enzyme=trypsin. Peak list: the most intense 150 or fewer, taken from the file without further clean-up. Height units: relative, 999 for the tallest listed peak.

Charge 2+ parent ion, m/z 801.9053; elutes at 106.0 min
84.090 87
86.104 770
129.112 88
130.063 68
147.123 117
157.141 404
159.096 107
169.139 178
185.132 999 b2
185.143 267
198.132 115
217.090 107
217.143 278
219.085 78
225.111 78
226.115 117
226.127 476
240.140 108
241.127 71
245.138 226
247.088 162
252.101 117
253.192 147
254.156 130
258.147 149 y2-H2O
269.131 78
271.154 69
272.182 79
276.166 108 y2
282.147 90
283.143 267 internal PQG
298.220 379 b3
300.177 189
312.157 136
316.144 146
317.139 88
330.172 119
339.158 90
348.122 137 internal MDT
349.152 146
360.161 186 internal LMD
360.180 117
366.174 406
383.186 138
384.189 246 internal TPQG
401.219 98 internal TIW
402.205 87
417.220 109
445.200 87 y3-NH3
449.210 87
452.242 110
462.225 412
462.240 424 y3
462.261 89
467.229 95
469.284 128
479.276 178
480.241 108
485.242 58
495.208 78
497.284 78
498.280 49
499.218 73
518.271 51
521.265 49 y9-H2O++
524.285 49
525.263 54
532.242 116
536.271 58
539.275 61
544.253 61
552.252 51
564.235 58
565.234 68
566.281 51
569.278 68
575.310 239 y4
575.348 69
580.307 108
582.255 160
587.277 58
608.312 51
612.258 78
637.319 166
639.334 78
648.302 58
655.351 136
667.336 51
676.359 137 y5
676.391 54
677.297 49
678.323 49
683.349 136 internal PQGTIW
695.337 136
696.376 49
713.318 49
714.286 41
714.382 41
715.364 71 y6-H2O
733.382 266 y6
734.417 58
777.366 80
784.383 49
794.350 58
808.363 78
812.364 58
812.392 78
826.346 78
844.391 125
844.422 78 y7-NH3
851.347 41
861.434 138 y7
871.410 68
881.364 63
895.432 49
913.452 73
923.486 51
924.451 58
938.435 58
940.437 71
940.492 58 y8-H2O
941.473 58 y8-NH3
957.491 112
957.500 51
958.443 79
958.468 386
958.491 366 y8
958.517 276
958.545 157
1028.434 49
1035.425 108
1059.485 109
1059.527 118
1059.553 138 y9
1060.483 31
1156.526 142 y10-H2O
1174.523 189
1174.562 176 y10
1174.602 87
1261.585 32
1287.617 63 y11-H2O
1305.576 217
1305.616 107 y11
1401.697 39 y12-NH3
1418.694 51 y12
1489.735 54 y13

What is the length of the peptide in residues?
Peptide length = 14 residues.

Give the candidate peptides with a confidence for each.
IALMDTPQGTIWEK - 99%

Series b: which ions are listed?
b2 and b3.

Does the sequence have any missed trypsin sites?
No site was missed.

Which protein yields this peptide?
Cysteine--tRNA ligase (cysS, P41259, Helicobacter pylori), residues 450 to 463.

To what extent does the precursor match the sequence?
-10.2 ppm, based on a calculated m/z of 801.9134.